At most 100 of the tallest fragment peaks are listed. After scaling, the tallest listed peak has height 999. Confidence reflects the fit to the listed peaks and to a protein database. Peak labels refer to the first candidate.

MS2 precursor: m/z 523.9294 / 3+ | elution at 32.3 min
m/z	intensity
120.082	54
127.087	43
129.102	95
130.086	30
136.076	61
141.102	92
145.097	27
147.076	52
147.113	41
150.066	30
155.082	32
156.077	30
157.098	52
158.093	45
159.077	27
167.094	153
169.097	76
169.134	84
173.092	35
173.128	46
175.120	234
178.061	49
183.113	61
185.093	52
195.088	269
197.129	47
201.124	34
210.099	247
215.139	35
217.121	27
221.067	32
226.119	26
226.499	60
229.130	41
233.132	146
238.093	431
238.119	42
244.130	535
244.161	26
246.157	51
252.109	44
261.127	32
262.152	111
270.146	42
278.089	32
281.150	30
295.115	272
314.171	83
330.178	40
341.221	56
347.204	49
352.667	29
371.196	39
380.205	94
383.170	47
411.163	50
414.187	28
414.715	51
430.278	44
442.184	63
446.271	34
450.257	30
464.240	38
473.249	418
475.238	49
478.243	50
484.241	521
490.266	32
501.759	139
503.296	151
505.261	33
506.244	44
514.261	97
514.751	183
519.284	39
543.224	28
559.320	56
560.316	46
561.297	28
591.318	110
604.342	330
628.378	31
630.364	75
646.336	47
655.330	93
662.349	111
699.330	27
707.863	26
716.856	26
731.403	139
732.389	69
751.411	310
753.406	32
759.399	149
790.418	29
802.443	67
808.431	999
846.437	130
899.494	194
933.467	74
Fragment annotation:
mz,ion
175.120,y1
246.157,y2
430.278,y4
559.320,y5
630.364,y6
731.403,y7
802.443,y8
899.494,y9
655.330,y13 2+
261.127,b2
158.093,y1-NH3
229.130,y2-NH3
197.129,b2-CH4SO
233.132,a2
Putative peptide: M(+15.99)LTGDHPATAEAIAR (probable, 90%)
Modifications: oxidation on M1
Precursor error: +3.0 ppm
Share of listed intensity explained: 13%
Backbone bonds with an ion: 9 of 14
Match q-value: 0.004
Observed mass: 1568.766 Da
Order not shown by the fragments: M1-L2, T3-H6, A12-I13

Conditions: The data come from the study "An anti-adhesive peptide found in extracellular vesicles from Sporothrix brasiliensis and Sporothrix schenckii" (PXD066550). The specimen is from Sporothrix sp. EVs lyophilized, bead-lysed in 8 M urea, reduced (DTT), alkylated (iodoacetamide), trypsin-digested, stage-tip desalted; nanoLC C18 90-min gradient on Orbitrap Exploris 480, DDA with HCD. Peptides were generated by digestion with trypsin. Instrument: Orbitrap Exploris 480 (fragmentation by HCD).